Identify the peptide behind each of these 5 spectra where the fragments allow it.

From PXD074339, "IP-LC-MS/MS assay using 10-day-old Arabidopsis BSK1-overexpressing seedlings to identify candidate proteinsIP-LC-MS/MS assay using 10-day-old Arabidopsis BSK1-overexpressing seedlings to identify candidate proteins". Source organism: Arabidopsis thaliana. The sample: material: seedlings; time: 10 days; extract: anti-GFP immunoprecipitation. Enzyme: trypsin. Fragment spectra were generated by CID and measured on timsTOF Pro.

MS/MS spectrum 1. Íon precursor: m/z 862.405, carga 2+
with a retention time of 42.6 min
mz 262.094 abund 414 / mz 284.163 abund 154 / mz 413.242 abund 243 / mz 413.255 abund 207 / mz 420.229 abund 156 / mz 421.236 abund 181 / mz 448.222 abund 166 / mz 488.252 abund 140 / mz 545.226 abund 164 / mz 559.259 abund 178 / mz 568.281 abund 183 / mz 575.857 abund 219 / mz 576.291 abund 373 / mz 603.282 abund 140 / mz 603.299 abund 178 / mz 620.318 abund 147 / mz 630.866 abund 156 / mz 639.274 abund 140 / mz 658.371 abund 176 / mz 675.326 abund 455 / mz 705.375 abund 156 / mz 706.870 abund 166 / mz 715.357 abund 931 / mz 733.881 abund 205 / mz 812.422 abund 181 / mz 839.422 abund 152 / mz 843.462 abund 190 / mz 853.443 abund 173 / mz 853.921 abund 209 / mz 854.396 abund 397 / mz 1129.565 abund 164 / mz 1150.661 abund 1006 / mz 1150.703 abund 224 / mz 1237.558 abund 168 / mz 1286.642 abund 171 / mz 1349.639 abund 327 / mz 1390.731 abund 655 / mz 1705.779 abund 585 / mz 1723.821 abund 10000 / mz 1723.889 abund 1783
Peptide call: TC(+57.02)ILDDYKFYETR (prob. 90%)
Intensity explained: 6%
Bond coverage: 4 of 12
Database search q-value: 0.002
Precursor neutral mass: 1722.795 Da
Residues whose order the peaks leave open: T1-I3, D6-F9, Y10-R13
Ion assignments:
mz 262.094 abund 414 "unassigned" / mz 284.163 abund 154 "unassigned" / mz 413.242 abund 243 "unassigned" / mz 413.255 abund 207 "unassigned" / mz 420.229 abund 156 "unassigned" / mz 421.236 abund 181 "unassigned" / mz 448.222 abund 166 "unassigned" / mz 488.252 abund 140 "b4" / mz 545.226 abund 164 "unassigned" / mz 559.259 abund 178 "unassigned" / mz 568.281 abund 183 "y4" / mz 575.857 abund 219 "unassigned" / mz 576.291 abund 373 "unassigned" / mz 603.282 abund 140 "b5" / mz 603.299 abund 178 "unassigned" / mz 620.318 abund 147 "unassigned" / mz 630.866 abund 156 "unassigned" / mz 639.274 abund 140 "unassigned" / mz 658.371 abund 176 "unassigned" / mz 675.326 abund 455 "y10^2" / mz 705.375 abund 156 "unassigned" / mz 706.870 abund 166 "unassigned" / mz 715.357 abund 931 "unassigned" / mz 733.881 abund 205 "unassigned" / mz 812.422 abund 181 "unassigned" / mz 839.422 abund 152 "unassigned" / mz 843.462 abund 190 "unassigned" / mz 853.443 abund 173 "unassigned" / mz 853.921 abund 209 "unassigned" / mz 854.396 abund 397 "unassigned" / mz 1129.565 abund 164 "unassigned" / mz 1150.661 abund 1006 "unassigned" / mz 1150.703 abund 224 "unassigned" / mz 1237.558 abund 168 "unassigned" / mz 1286.642 abund 171 "unassigned" / mz 1349.639 abund 327 "y10" / mz 1390.731 abund 655 "unassigned" / mz 1705.779 abund 585 "unassigned" / mz 1723.821 abund 10000 "unassigned" / mz 1723.889 abund 1783 "unassigned"

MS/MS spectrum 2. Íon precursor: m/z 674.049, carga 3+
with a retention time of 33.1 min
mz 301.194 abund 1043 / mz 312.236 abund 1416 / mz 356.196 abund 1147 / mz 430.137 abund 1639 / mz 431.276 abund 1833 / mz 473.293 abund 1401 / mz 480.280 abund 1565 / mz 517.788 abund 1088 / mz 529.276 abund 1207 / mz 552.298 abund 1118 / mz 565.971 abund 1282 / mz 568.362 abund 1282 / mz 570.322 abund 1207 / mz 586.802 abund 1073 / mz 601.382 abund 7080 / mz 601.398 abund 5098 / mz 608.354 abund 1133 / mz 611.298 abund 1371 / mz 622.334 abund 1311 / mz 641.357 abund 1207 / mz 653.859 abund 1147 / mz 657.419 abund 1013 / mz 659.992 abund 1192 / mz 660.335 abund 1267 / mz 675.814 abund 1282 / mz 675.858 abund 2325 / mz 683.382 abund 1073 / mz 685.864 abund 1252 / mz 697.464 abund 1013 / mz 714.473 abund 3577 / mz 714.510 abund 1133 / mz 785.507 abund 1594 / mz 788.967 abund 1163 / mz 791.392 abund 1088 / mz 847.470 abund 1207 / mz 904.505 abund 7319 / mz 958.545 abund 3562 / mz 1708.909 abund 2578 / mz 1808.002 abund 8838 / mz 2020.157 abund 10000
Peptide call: VLVDKTSGASYNALGLAGRK (prob. 90%)
Intensity explained: 46%
Bond coverage: 7 of 19
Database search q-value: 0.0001
Precursor neutral mass: 2019.125 Da
Residues whose order the peaks leave open: V1-L2, D4-S10, Y11-N12, G15-L16, A17-K20
Ion assignments:
mz 301.194 abund 1043 "y6^2" / mz 312.236 abund 1416 "b3" / mz 356.196 abund 1147 "NALG internal" / mz 430.137 abund 1639 "unassigned" / mz 431.276 abund 1833 "y4" / mz 473.293 abund 1401 "unassigned" / mz 480.280 abund 1565 "unassigned" / mz 517.788 abund 1088 "unassigned" / mz 529.276 abund 1207 "unassigned" / mz 552.298 abund 1118 "b11-18^2" / mz 565.971 abund 1282 "unassigned" / mz 568.362 abund 1282 "unassigned" / mz 570.322 abund 1207 "unassigned" / mz 586.802 abund 1073 "unassigned" / mz 601.382 abund 7080 "y6" / mz 601.398 abund 5098 "unassigned" / mz 608.354 abund 1133 "unassigned" / mz 611.298 abund 1371 "unassigned" / mz 622.334 abund 1311 "unassigned" / mz 641.357 abund 1207 "unassigned" / mz 653.859 abund 1147 "unassigned" / mz 657.419 abund 1013 "unassigned" / mz 659.992 abund 1192 "unassigned" / mz 660.335 abund 1267 "unassigned" / mz 675.814 abund 1282 "unassigned" / mz 675.858 abund 2325 "unassigned" / mz 683.382 abund 1073 "unassigned" / mz 685.864 abund 1252 "unassigned" / mz 697.464 abund 1013 "unassigned" / mz 714.473 abund 3577 "y7" / mz 714.510 abund 1133 "unassigned" / mz 785.507 abund 1594 "y8" / mz 788.967 abund 1163 "unassigned" / mz 791.392 abund 1088 "unassigned" / mz 847.470 abund 1207 "unassigned" / mz 904.505 abund 7319 "y18^2" / mz 958.545 abund 3562 "b10" / mz 1708.909 abund 2578 "y17" / mz 1808.002 abund 8838 "y18" / mz 2020.157 abund 10000 "unassigned"

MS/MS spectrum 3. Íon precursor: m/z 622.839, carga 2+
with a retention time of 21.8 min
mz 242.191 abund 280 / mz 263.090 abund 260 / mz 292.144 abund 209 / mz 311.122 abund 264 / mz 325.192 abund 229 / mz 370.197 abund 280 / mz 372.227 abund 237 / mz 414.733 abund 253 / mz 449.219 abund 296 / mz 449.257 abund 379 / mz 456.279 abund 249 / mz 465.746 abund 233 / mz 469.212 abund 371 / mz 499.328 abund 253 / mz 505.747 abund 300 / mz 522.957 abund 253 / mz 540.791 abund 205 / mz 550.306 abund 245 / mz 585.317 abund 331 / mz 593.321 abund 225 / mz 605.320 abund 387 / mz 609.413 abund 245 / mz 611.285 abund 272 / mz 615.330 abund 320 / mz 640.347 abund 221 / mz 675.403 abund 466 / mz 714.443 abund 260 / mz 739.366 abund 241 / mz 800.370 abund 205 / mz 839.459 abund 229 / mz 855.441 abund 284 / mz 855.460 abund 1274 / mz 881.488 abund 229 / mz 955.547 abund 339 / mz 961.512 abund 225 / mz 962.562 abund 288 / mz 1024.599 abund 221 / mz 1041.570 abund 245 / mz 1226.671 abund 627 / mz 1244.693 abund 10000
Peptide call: WLRDQGVVSGK (prob. 60%); another sequence or form (prob. 40%)
Precursor neutral mass: 1243.663 Da
Ion assignments:
mz 242.191 abund 280 "unassigned" / mz 263.090 abund 260 "unassigned" / mz 292.144 abund 209 "unassigned" / mz 311.122 abund 264 "unassigned" / mz 325.192 abund 229 "unassigned" / mz 370.197 abund 280 "unassigned" / mz 372.227 abund 237 "y4-18" / mz 414.733 abund 253 "unassigned" / mz 449.219 abund 296 "unassigned" / mz 449.257 abund 379 "unassigned" / mz 456.279 abund 249 "b3" / mz 465.746 abund 233 "unassigned" / mz 469.212 abund 371 "unassigned" / mz 499.328 abund 253 "unassigned" / mz 505.747 abund 300 "unassigned" / mz 522.957 abund 253 "unassigned" / mz 540.791 abund 205 "b10-18^2" / mz 550.306 abund 245 "unassigned" / mz 585.317 abund 331 "unassigned" / mz 593.321 abund 225 "unassigned" / mz 605.320 abund 387 "unassigned" / mz 609.413 abund 245 "unassigned" / mz 611.285 abund 272 "unassigned" / mz 615.330 abund 320 "unassigned" / mz 640.347 abund 221 "unassigned" / mz 675.403 abund 466 "unassigned" / mz 714.443 abund 260 "unassigned" / mz 739.366 abund 241 "b6-17" / mz 800.370 abund 205 "unassigned" / mz 839.459 abund 229 "unassigned" / mz 855.441 abund 284 "b7" / mz 855.460 abund 1274 "unassigned" / mz 881.488 abund 229 "unassigned" / mz 955.547 abund 339 "unassigned" / mz 961.512 abund 225 "unassigned" / mz 962.562 abund 288 "unassigned" / mz 1024.599 abund 221 "unassigned" / mz 1041.570 abund 245 "y10-17" / mz 1226.671 abund 627 "unassigned" / mz 1244.693 abund 10000 "unassigned"

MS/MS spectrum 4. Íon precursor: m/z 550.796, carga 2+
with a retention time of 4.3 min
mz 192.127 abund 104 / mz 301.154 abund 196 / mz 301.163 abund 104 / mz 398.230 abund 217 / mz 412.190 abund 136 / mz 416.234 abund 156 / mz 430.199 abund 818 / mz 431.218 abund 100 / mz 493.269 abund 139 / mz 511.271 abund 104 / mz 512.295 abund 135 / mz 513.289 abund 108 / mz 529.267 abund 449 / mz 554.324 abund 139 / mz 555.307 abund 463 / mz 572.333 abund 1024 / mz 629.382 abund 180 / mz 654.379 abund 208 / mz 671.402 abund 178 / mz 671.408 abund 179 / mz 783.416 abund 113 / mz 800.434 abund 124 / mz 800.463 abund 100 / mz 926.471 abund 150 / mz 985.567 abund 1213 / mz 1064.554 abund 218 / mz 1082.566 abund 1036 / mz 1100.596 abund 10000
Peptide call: DGKEVPGSRR (prob. 99%)
Intensity explained: 84%
Bond coverage: 5 of 9
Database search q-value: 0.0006
Precursor neutral mass: 1099.577 Da
Residues whose order the peaks leave open: G2-K3, P6-R9
Ion assignments:
mz 192.127 abund 104 "unassigned" / mz 301.154 abund 196 "b3" / mz 301.163 abund 104 "GSR internal" / mz 398.230 abund 217 "unassigned" / mz 412.190 abund 136 "b4-18" / mz 416.234 abund 156 "unassigned" / mz 430.199 abund 818 "b4" / mz 431.218 abund 100 "unassigned" / mz 493.269 abund 139 "unassigned" / mz 511.271 abund 104 "unassigned" / mz 512.295 abund 135 "unassigned" / mz 513.289 abund 108 "unassigned" / mz 529.267 abund 449 "b5" / mz 554.324 abund 139 "y5-18" / mz 555.307 abund 463 "y5-17" / mz 572.333 abund 1024 "y5" / mz 629.382 abund 180 "unassigned" / mz 654.379 abund 208 "y6-17" / mz 671.402 abund 178 "y6" / mz 671.408 abund 179 "unassigned" / mz 783.416 abund 113 "y7-17" / mz 800.434 abund 124 "unassigned" / mz 800.463 abund 100 "unassigned" / mz 926.471 abund 150 "b9" / mz 985.567 abund 1213 "y9" / mz 1064.554 abund 218 "unassigned" / mz 1082.566 abund 1036 "unassigned" / mz 1100.596 abund 10000 "precursor"

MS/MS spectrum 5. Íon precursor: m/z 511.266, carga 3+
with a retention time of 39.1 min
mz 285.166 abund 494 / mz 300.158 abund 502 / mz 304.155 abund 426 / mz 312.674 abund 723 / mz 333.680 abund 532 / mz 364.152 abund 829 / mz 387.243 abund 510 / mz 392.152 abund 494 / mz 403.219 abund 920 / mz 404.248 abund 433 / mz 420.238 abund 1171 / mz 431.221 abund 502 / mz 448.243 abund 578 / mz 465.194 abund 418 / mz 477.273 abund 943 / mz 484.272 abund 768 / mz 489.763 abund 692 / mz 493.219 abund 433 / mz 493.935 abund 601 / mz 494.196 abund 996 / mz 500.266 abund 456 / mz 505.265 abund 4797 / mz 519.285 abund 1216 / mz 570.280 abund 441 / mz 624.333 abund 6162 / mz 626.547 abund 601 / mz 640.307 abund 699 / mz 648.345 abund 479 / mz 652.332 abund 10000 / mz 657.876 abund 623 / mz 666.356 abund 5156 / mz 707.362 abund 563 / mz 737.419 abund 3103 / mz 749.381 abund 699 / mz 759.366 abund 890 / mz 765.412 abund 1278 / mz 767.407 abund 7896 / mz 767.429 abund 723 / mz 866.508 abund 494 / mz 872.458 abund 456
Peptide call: SRGFGFITFDEKK (prob. 90%)
Intensity explained: 74%
Bond coverage: 6 of 12
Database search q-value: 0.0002
Precursor neutral mass: 1530.776 Da
Residues whose order the peaks leave open: S1-F4, G5-F6, E11-K13
Ion assignments:
mz 285.166 abund 494 "unassigned" / mz 300.158 abund 502 "unassigned" / mz 304.155 abund 426 "unassigned" / mz 312.674 abund 723 "unassigned" / mz 333.680 abund 532 "y5^2" / mz 364.152 abund 829 "unassigned" / mz 387.243 abund 510 "unassigned" / mz 392.152 abund 494 "FDE internal" / mz 403.219 abund 920 "unassigned" / mz 404.248 abund 433 "y3" / mz 420.238 abund 1171 "a4" / mz 431.221 abund 502 "unassigned" / mz 448.243 abund 578 "b4" / mz 465.194 abund 418 "unassigned" / mz 477.273 abund 943 "unassigned" / mz 484.272 abund 768 "unassigned" / mz 489.763 abund 692 "unassigned" / mz 493.219 abund 433 "unassigned" / mz 493.935 abund 601 "unassigned" / mz 494.196 abund 996 "unassigned" / mz 500.266 abund 456 "unassigned" / mz 505.265 abund 4797 "precursor-18^3" / mz 519.285 abund 1216 "y4" / mz 570.280 abund 441 "unassigned" / mz 624.333 abund 6162 "a6" / mz 626.547 abund 601 "unassigned" / mz 640.307 abund 699 "unassigned" / mz 648.345 abund 479 "y5-18" / mz 652.332 abund 10000 "b6" / mz 657.876 abund 623 "unassigned" / mz 666.356 abund 5156 "y5" / mz 707.362 abund 563 "unassigned" / mz 737.419 abund 3103 "a7" / mz 749.381 abund 699 "y6-18" / mz 759.366 abund 890 "unassigned" / mz 765.412 abund 1278 "b7" / mz 767.407 abund 7896 "y6" / mz 767.429 abund 723 "unassigned" / mz 866.508 abund 494 "unassigned" / mz 872.458 abund 456 "unassigned"